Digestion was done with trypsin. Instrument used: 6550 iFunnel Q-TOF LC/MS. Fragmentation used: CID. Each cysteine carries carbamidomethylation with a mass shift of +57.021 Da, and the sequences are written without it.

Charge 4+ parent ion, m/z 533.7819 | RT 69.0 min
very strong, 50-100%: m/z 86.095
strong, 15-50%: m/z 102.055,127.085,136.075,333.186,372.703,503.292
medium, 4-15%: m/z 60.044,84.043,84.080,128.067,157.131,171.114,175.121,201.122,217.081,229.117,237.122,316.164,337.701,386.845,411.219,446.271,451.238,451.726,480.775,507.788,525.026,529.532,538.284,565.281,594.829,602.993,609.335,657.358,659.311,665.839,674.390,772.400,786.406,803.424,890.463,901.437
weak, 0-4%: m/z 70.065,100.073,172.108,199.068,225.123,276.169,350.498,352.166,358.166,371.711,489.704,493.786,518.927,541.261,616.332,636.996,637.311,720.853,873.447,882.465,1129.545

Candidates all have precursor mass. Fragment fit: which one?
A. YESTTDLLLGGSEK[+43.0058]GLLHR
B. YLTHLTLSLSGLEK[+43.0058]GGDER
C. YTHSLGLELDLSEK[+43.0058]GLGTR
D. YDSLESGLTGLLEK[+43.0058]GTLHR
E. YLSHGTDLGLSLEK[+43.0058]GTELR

Choice C (YTHSLGLELDLSEK[+43.0058]GLGTR). Tally of matched b and y ions: 1 for A, 2 for B, 16 for C, 1 for D and 4 for E.

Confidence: 0.90
Assignments: 86.10 is Imm-L/I | 503.29 is y5 | 333.19 is y3 | 136.08 is Imm-Y | 102.06 is Imm-E | 565.28 is b10(2+) | 60.04 is Imm-S | 201.12 is int(SL) | 901.44 is b8 | 84.04 is Imm-E-H2O | 772.40 is b7 | 229.12 is int(LD) | 890.46 is y8 | 659.31 is b6 | 674.39 is y6 | 803.42 is y7 | 446.27 is y4 | 657.36 is y6-NH3 | 175.12 is y1 | 316.16 is y3-NH3 | 337.70 is y6(2+) | 237.12 is a2 | 217.08 is int(SE) | 786.41 is y7-NH3 | 411.22 is y11(3+) | 276.17 is y2 | 873.45 is y8-NH3 | 1129.55 is b10 | 720.85 is b13-H2O(2+) | 616.33 is y11(2+)